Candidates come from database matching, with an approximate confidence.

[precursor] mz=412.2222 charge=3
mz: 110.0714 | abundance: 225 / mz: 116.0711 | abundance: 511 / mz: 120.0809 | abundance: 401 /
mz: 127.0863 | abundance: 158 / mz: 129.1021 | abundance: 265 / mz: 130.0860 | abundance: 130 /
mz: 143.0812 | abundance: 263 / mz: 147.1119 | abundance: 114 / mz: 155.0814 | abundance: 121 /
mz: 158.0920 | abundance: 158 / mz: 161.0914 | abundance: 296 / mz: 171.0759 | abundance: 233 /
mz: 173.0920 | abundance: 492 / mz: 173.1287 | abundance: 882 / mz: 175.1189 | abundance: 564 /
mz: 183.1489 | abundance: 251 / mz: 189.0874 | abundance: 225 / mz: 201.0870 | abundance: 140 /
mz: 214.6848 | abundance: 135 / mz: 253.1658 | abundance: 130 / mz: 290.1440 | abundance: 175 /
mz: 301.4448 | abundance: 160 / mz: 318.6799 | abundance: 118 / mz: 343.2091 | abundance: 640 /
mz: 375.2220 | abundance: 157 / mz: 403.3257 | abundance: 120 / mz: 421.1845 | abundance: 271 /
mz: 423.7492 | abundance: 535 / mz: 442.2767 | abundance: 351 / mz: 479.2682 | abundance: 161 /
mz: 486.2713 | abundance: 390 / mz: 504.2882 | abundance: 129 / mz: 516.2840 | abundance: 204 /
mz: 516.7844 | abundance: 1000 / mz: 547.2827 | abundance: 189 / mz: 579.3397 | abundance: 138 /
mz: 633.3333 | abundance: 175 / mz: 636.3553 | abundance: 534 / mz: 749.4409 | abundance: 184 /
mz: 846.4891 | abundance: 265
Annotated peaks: 110.0714 (Imm-H); 155.0814 (internal TA-H2O); 158.0920 (y1-NH3); 161.0914 (a2); 171.0759 (b2-H2O); 173.0920 (internal TA); 175.1189 (y1); 189.0874 (b2); 201.0870 (internal AE); 318.6799 (y6^2); 343.2091 (y3); 375.2220 (y7^2); 423.7492 (y8^2); 442.2767 (y4); 479.2682 (y9-H2O^2); 579.3397 (y5); 636.3553 (y6); 749.4409 (y7); 846.4891 (y8)
Sequences that fit:
- STAEPLGHVPAR | 0.99
Mods: none
Chemical formula: C53H87N17O17
Theoretical neutral mass: 1233.6466 Da
Precursor error: -1.5 ppm
Bonds covered: 8 of 11
Neutral mass: 1233.645 Da

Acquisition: Species sampled: Sus scrofa domesticus. The proteins had been digested by trypsin. Note that the data were acquired on Q Exactive HF with HCD fragmentation.